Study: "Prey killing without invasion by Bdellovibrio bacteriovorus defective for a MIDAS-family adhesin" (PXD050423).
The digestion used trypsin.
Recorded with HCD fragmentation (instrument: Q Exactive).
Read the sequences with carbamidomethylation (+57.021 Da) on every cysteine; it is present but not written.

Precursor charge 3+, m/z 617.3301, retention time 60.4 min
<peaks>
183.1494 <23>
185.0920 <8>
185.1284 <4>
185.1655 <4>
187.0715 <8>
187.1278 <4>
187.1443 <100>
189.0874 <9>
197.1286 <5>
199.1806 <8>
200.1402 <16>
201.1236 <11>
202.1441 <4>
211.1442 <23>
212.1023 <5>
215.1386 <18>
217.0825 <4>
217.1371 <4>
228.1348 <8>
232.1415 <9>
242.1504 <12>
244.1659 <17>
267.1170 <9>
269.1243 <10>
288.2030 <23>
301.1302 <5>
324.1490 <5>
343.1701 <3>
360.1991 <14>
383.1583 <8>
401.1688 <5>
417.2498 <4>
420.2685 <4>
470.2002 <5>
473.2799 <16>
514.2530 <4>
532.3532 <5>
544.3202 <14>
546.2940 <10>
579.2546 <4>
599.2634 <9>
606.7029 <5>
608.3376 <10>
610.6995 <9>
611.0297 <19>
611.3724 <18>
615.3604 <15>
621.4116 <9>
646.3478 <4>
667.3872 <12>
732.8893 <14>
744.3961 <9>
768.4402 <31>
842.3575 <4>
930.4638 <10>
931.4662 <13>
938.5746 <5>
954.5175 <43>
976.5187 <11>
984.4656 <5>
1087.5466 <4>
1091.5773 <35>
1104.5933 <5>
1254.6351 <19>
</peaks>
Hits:
  TIGNPLYHWTHLELR (prob. 99%)
Modifications: none; Error: +2.7 ppm; Intensity explained: 52%; Cleavages seen: 9 of 14; Stretches of unproven order: T1-I2, G3-N4, P5-L6, H11-L12, L14-R15
Ions assigned:
int. PL-28	183.1494
a2	187.1443
b2-18	197.1286
int. PL	211.1442
int. NP	212.1023
b2	215.1386
a3	244.1659
int. GNP	269.1243
y2	288.2030
int. YH	301.1302
y3	417.2498
y8(2+)	546.2940
y5	667.3872
y11(2+)	732.8893
y6	768.4402
y7	954.5175
y8	1091.5773
y9	1254.6351